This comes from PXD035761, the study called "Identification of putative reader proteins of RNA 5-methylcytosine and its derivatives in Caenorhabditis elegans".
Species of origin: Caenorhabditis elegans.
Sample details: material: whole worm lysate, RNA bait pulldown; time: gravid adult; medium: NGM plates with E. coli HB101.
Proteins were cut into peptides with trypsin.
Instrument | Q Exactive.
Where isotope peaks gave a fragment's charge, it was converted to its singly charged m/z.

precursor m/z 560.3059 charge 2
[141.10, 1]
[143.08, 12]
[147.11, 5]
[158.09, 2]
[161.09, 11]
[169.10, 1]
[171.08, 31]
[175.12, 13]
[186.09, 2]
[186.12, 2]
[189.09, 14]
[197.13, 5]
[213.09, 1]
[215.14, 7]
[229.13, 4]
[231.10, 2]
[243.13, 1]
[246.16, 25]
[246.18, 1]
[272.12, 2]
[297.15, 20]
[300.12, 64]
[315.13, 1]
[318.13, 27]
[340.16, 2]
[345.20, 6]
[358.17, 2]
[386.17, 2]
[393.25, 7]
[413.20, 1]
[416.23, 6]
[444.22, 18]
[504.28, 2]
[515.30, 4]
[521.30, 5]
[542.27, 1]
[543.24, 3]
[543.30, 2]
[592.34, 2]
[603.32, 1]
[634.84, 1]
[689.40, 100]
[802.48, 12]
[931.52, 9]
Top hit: STEIPAQFVK
Probability: 0.99
Molecular formula: C51H82N12O16; Calculated monoisotopic mass: 1118.5972 Da; From protein: TOG domain-containing protein (gcn-1, B3CJ34); Organism: Caenorhabditis elegans
Peak identities:
mz,ion
141.10,internal PA-CO
147.11,y1
161.09,a2
169.10,internal PA
171.08,b2-H2O
189.09,b2
213.09,internal TE-H2O
215.14,internal EI-CO
231.10,internal TE
243.13,internal EI
246.18,y2
297.15,internal PAQ
300.12,b3-H2O
318.13,b3
345.20,y6++
393.25,y3
413.20,b4-H2O
444.22,internal PAQF
504.28,y4-NH3
521.30,y4
592.34,y5
689.40,y6
802.48,y7
931.52,y8